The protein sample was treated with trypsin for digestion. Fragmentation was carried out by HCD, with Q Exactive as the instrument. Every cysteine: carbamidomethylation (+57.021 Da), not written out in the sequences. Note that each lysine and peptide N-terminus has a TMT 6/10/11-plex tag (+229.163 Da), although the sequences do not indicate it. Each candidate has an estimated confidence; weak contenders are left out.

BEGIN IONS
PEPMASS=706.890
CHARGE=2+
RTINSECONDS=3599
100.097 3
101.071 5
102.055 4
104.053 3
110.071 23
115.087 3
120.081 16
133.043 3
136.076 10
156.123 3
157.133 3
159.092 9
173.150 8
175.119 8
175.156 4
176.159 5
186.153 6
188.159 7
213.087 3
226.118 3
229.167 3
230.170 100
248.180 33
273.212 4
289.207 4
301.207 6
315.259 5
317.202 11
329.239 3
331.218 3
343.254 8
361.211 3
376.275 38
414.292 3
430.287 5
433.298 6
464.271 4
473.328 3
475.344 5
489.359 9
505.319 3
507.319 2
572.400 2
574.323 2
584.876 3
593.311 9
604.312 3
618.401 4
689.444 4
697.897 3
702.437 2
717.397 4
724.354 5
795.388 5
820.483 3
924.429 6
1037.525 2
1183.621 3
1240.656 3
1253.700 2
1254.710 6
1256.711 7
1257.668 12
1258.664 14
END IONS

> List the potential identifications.
SFEMAELK [high, 90%]

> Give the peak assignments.
| m/z | ion |
|---|---|
| 102.055 | imm. E |
| 104.053 | imm. M |
| 120.081 | imm. F |
| 230.170 | intact tag |
| 289.207 | a1 |
| 317.202 | b1 |
| 376.275 | y1 |
| 464.271 | b2 |
| 489.359 | y2 |
| 593.311 | b3 |
| 618.401 | y3 |
| 689.444 | y4 |
| 697.897 | precursor-H2O++ |
| 724.354 | b4 |
| 795.388 | b5 |
| 820.483 | y5 |
| 924.429 | b6 |
| 1037.525 | b7 |